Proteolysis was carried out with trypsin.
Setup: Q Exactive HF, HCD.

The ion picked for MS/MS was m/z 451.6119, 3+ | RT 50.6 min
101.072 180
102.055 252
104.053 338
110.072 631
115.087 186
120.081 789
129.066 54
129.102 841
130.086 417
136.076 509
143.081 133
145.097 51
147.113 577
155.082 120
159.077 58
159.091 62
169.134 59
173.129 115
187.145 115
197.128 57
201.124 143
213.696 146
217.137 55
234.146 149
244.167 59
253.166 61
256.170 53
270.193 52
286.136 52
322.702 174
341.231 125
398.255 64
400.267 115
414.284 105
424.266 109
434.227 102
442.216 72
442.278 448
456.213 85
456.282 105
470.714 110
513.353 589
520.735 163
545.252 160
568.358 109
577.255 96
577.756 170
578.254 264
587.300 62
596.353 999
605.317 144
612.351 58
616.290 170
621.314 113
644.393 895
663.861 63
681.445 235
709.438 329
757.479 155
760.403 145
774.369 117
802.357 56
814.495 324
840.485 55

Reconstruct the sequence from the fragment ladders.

Precursor neutral mass is 1351.814 Da (m/z 451.6119, charge state 3+).

y series, read from the C-terminus, starting from water plus a proton (19.018):
y1 147.113: +128.095 = K
y2 244.167: +97.054 = P
y3 400.267: +156.100 = R
y4 513.353: +113.086 = L/I
y5 644.393: +131.040 = M
y6 757.479: +113.086 = L/I
y7 814.495: +57.016 = G
Final y -> MH+: 538.33 = an unread stretch

The b series is read from the N-terminus and starts from a proton (1.007):
b2 270.193: +269.186 = a gap that may be L/I + R (this step gives no order)
b3 341.231: +71.038 = A
b4 442.278: +101.047 = T
b6 596.353: +154.075 = a gap that may be G + P (this step gives no order)
b7 709.438: +113.085 = L/I
b8 840.485: +131.047 = M

Across the two ladders, b 442.278 to the complement of y 814.495: 97.06 = P

So far the sequence reads [gap 269.186]ATPGLMLRPK, with masses in place of the unread parts. Each L may be isoleucine.

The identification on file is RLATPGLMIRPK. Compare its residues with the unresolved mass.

269.186: RL, 269.185 by calculation
The peptide's calculated mass is 1351.812 Da.

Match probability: 0.99
Peak annotations:
- 104.05: Imm-M
- 129.10: y1-H2O
- 130.09: y1-NH3
- 147.11: y1
- 155.08: internal-PG
- 244.17: y2
- 253.17: b2-NH3
- 270.19: b2
- 322.70: y5²⁺
- 341.23: b3
- 400.27: y3
- 414.28: a4
- 424.27: b4-H2O
- 442.28: b4
- 456.28: y8²⁺
- 513.35: y4
- 568.36: a6
- 596.35: b6
- 644.39: y5
- 681.45: a7
- 709.44: b7
- 757.48: y6
- 814.50: y7
- 840.49: b8